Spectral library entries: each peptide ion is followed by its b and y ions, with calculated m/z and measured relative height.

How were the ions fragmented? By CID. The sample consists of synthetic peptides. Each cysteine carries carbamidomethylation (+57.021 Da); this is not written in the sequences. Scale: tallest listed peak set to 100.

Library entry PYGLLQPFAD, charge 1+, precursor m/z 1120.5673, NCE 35
318.14, 3 b3
431.23, 10 b4
449.20, 12 y4
544.31, 19 b5
577.26, 9 y5
672.37, 100 b6
690.35, 4 y6
769.42, 5 b7
803.43, 1 y7
860.45, 9 y8
916.49, 17 b8
987.53, 69 b9
1023.51, 6 y9

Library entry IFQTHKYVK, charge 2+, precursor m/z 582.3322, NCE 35
246.18, 11 y2
261.16, 19 b2
389.22, 14 b3
409.24, 36 y3
452.26, 39 y7++
459.75, 8 b7++
490.27, 8 b4
509.28, 42 b8++
525.79, 92 y8++
537.34, 22 y4
627.32, 14 b5
674.40, 28 y5
755.42, 36 b6
775.45, 72 y6
903.50, 64 y7
918.48, 25 b7
1017.55, 100 b8
1050.57, 6 y8

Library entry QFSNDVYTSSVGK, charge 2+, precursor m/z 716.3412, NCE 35
204.13, 3 y2
276.13, 6 b2
303.20, 4 y3
363.17, 1 b3
390.23, 10 y4
477.21, 19 b4
478.24, 1 y9++
535.26, 1 y10++
578.31, 49 y6
592.24, 3 b5
652.31, 10 y12++
691.30, 10 b6
741.38, 100 y7
840.45, 29 y8
854.37, 1 b7
955.47, 16 y9
1042.45, 1 b9
1069.52, 7 y10
1156.55, 29 y11
1228.55, 4 b11

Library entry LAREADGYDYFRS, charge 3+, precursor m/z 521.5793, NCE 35
185.13, 3 b2
205.11, 2 y3++
262.15, 9 y2
271.16, 2 b5++
286.64, 19 y4++
328.67, 5 b6++
341.23, 8 b3
344.16, 17 y5++
357.18, 5 b7++
409.22, 72 y3
425.69, 20 y6++
438.71, 33 b8++
454.20, 6 y7++
470.27, 4 b4
496.23, 100 b9++
511.71, 6 y8++
541.31, 5 b5
547.23, 3 y9++
572.28, 62 y4
577.76, 26 b10++
611.75, 2 y10++
651.29, 14 b11++
656.34, 17 b6
687.31, 95 y5
689.80, 10 y11++
713.36, 15 b7
725.32, 7 y12++
729.34, 17 b12++
850.37, 2 y6
876.42, 13 b8
907.39, 3 y7
991.45, 9 b9

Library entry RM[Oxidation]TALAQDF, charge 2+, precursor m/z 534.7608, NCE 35
166.09, 13 y1
281.11, 63 y2
304.14, 4 b2
330.68, 6 b6++
394.71, 17 b7++
405.19, 5 b3
409.17, 29 y3
452.22, 85 b8++
476.23, 26 b4
480.21, 44 y4
589.31, 90 b5
593.29, 14 y5
660.35, 71 b6
664.33, 3 y6
765.38, 2 y7
788.41, 100 b7
903.44, 32 b8

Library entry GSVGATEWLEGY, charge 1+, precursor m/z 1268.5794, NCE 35
602.28, 4 b7
667.31, 32 y5
788.36, 36 b8
796.35, 13 y6
897.40, 13 y7
901.44, 53 b9
968.44, 9 y8
1025.46, 23 y9
1030.48, 100 b10
1087.51, 94 b11
1124.53, 21 y10

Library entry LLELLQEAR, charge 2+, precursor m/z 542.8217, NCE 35
175.12, 8 y1
227.18, 36 b2
246.16, 10 y2
308.67, 1 y5++
356.22, 28 b3
375.20, 26 y3
429.74, 23 y7++
469.30, 34 b4
486.28, 9 y8++
503.26, 74 y4
582.39, 36 b5
616.34, 55 y5
710.44, 13 b6
729.43, 49 y6
839.49, 9 b7
858.47, 100 y7
910.52, 16 b8
971.55, 4 y8

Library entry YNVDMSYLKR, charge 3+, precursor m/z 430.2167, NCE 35
278.11, 17 b2
333.70, 2 y5++
377.18, 3 b3
399.22, 21 y6++
456.73, 21 y7++
506.27, 100 y8++
563.29, 18 y9++
666.39, 1 y5

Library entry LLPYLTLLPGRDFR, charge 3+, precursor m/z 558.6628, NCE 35
227.18, 9 b2
374.20, 4 y6++
430.74, 2 y7++
537.81, 4 y9++
724.41, 100 y12++

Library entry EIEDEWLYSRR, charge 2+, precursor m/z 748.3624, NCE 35
372.18, 2 b3
418.25, 2 y3
440.74, 29 y6++
487.20, 2 b4
505.26, 100 y7++
562.78, 30 y8++
581.32, 4 y4
616.25, 2 b5
627.30, 4 y9++
683.84, 39 y10++
694.40, 3 y5
802.33, 2 b6
880.48, 5 y6
915.41, 1 b7
1009.52, 1 y7
1321.61, 9 b10

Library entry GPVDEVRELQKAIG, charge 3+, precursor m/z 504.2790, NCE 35
155.08, 4 b2
189.12, 1 y2
254.15, 6 b3
315.20, 2 y6++
369.18, 4 b4
377.20, 2 b7++
388.26, 3 y4
441.72, 6 b8++
457.77, 9 y8++
498.22, 3 b5
516.31, 4 y5
562.29, 3 b10++
571.83, 12 y10++
597.29, 1 b6
626.34, 5 b11++
629.40, 84 y6
661.86, 17 b12++
678.88, 100 y12++
718.40, 12 b13++
758.44, 2 y7